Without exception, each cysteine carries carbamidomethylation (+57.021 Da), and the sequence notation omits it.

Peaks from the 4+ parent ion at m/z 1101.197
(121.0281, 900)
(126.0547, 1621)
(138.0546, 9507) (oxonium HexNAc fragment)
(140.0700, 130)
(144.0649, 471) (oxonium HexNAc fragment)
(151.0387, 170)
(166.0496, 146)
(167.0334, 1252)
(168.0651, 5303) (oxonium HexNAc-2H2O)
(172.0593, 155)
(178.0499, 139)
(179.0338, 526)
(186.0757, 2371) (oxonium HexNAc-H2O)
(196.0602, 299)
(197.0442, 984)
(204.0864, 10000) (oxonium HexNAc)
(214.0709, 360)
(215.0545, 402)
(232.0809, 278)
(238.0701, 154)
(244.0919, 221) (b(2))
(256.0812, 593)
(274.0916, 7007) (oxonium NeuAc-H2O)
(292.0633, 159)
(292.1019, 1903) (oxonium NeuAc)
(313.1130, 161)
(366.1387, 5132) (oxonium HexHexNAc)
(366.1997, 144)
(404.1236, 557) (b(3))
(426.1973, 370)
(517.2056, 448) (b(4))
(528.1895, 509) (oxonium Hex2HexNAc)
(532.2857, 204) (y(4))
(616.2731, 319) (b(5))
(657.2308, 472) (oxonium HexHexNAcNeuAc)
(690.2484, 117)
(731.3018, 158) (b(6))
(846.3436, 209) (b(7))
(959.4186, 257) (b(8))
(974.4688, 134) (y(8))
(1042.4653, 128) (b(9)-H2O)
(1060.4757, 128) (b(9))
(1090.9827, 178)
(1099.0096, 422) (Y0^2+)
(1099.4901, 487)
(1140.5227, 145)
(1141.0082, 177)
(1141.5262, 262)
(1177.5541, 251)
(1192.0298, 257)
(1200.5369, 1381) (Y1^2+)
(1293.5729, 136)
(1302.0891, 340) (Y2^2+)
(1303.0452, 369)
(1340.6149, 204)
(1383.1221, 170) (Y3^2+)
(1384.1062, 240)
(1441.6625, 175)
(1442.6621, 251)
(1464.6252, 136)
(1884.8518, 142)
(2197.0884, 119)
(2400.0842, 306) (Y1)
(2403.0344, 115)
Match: DQCIVDDITYNVN[Glycan:HexNAc4Hex5NeuAc2]DTFHK, 90%
Modified residues: an N-glycan of composition HexNAc4Hex5NeuAc2 on N13 | Intensity explained: 79% | Organism: Homo sapiens | Order not shown by the fragments: D1-Q2, N11-D14, T15-K18

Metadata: Organism(s): Homo sapiens. Conditions of this sample: material: L-PRF conditioned medium; extract: conditioned medium, 3 kDa ultrafiltration. The peptides result from digestion with trypsin. Which instrument and fragmentation? LTQ Orbitrap Elite and HCD.